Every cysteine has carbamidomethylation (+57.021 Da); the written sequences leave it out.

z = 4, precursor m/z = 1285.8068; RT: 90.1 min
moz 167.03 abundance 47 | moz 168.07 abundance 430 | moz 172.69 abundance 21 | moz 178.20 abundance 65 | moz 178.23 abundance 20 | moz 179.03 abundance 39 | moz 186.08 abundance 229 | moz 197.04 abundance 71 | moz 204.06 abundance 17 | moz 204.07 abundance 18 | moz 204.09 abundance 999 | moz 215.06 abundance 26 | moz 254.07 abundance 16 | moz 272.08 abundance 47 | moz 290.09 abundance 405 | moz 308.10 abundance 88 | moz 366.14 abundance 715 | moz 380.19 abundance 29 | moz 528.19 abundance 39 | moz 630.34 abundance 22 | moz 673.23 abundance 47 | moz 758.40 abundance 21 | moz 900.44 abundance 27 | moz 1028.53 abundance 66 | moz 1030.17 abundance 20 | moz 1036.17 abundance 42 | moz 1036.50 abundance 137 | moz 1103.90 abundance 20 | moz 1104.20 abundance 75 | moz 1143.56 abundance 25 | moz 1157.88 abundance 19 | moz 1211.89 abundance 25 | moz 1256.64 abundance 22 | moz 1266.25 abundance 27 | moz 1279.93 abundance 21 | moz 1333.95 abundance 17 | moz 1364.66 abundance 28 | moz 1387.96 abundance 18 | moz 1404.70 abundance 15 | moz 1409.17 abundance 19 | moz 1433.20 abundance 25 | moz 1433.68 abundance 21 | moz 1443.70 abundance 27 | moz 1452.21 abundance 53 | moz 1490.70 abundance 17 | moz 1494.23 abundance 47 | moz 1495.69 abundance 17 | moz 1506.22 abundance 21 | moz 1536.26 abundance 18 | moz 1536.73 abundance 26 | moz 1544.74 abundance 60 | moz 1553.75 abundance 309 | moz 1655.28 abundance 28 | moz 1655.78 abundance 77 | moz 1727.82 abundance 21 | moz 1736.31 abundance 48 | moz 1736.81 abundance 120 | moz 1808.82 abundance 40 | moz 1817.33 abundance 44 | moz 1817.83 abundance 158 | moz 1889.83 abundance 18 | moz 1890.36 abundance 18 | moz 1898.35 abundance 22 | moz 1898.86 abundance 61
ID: ELHHLQEQN(HexNAc4Hex5NeuGc2)VSNAFLDKGEFYIGSK [highly likely, 90%]
Modifications: an N-glycan of composition HexNAc4Hex5NeuGc2 on N9; Elemental formula: C214H331N41O104; Calculated monoisotopic mass: 5139.1872 Da; Matched intensity: 80%; Measured neutral mass: 5139.198 Da; Stretches of unproven order: E1-H3, H4-L5, E7-F14, G18-K25
Explained peaks:
* 900.44 = y(8)
* 1028.53 = y(9)
* 1143.56 = y(10)
* 1256.64 = y(11)
* 380.19 = b(3)
* 630.34 = b(5)
* 758.40 = b(6)
* 168.07 = ox HexNAc-2H2O
* 186.08 = ox HexNAc-H2O
* 204.09 = ox HexNAc
* 290.09 = ox NeuGc-H2O
* 308.10 = ox NeuGc
* 366.14 = ox HexHexNAc
* 528.19 = ox Hex2HexNAc
* 1036.17 = Y1+++
* 1157.88 = Y3+++
* 1211.89 = Y4+++
* 1452.21 = Y0++
* 1553.75 = Y1++
* 1655.28 = Y2++
* 1736.31 = Y3++
* 1817.33 = Y4++
* 1898.35 = Y5++
* 1036.50 = Y1+++ M+1
* 1655.78 = Y2++ M+1
* 1736.81 = Y3++ M+1
* 1817.83 = Y4++ M+1
* 1898.86 = Y5++ M+1

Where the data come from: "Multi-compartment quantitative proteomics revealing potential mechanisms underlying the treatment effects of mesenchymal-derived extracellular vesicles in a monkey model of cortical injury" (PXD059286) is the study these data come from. Derived from Macaca mulatta. The sample: material: depleted plasma; health: cortical injury of primary motor cortex; time: 14 days after injury (before second infusion). The enzyme used for digestion was trypsin. Note that the data were acquired on Orbitrap Fusion Lumos with HCD fragmentation.